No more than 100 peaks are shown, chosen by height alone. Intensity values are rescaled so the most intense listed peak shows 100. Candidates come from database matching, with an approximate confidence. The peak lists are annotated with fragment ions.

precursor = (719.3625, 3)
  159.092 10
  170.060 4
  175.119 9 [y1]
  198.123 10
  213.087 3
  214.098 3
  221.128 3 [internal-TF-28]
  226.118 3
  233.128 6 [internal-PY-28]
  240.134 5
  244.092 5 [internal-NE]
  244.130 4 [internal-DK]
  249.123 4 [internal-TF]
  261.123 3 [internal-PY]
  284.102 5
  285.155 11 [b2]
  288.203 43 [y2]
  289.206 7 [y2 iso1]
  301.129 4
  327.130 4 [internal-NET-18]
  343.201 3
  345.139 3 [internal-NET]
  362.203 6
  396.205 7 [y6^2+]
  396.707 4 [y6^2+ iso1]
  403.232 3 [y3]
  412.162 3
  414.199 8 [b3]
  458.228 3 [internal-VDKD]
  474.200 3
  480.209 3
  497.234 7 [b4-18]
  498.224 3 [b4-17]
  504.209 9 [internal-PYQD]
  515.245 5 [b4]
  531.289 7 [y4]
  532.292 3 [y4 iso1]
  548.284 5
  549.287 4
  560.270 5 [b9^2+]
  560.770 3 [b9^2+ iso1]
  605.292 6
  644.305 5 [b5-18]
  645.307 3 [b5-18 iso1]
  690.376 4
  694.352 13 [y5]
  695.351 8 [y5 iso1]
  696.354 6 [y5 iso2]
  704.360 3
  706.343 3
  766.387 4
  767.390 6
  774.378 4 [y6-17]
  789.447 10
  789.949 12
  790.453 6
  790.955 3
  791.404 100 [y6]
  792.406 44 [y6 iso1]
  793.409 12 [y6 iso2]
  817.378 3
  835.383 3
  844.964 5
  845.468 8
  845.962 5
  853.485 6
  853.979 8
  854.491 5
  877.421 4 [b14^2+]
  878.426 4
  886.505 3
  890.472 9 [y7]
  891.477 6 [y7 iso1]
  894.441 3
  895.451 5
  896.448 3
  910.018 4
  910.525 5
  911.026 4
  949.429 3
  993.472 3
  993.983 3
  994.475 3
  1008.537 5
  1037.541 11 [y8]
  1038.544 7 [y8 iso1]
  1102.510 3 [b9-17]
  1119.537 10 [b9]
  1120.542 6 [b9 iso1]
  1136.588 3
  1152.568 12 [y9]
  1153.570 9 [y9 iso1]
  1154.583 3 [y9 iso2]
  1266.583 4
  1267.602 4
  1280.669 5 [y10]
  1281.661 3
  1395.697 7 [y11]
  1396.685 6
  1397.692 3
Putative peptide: (cam)-INETFVDKDFVPYQDIR, probability 75%
Observed mass: 2155.066 Da

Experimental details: The material is from Homo sapiens. Conditions of this sample: strain: HEK293T; material: cells; treatment: paclitaxel (mitotic arrest); time: mitosis; medium: DMEM with 10% fetal bovine serum; extract: anti-FLAG immunoprecipitation, in-gel digest. Proteolysis was carried out with trypsin. For these measurements the instrument was Q Exactive HF and fragmentation was done by HCD.